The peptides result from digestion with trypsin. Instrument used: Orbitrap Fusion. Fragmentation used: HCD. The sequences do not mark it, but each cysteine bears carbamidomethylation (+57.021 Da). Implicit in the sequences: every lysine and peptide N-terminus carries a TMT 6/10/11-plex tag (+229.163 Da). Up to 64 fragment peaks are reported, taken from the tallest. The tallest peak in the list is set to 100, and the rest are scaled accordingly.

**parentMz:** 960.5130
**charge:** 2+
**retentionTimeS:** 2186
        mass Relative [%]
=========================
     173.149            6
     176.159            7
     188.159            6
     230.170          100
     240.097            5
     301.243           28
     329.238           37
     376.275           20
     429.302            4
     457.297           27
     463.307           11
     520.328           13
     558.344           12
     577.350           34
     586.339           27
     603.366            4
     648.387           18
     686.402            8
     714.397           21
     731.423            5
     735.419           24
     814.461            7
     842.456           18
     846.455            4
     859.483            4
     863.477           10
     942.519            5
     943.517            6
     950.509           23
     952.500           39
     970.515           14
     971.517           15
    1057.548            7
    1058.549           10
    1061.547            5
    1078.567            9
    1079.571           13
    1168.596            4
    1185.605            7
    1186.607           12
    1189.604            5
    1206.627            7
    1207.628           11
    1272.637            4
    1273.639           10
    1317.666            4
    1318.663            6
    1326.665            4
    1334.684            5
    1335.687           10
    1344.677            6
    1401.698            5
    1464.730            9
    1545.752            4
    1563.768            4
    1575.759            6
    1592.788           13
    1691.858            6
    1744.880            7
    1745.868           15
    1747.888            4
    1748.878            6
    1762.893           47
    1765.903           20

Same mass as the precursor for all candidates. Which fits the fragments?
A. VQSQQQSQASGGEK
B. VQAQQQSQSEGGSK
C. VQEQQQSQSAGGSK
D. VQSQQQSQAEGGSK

C, which is VQEQQQSQSAGGSK. Counting the matched b and y ions gives 3 for A, 6 for B, 20 for C and 6 for D.

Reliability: very strong
What each peak is:
376.275  y1
463.307  y2
520.328  y3
577.350  y4
648.387  y5
735.419  y6
863.477  y7
950.509  y8
1078.567  y9
1206.627  y10
1334.684  y11
329.238  b1
457.297  b2
586.339  b3
714.397  b4
842.456  b5
970.515  b6
1057.548  b7
1185.605  b8
1272.637  b9
846.455  y7-17
1061.547  y9-17
1189.604  y10-17
1317.666  y11-17
952.500  b6-18
301.243  a1
429.302  a2
558.344  a3
686.402  a4
814.461  a5
942.519  a6
230.170  cleaved tag
943.517  a6 iso1
971.517  b6 iso1
1318.663  y11-17 iso1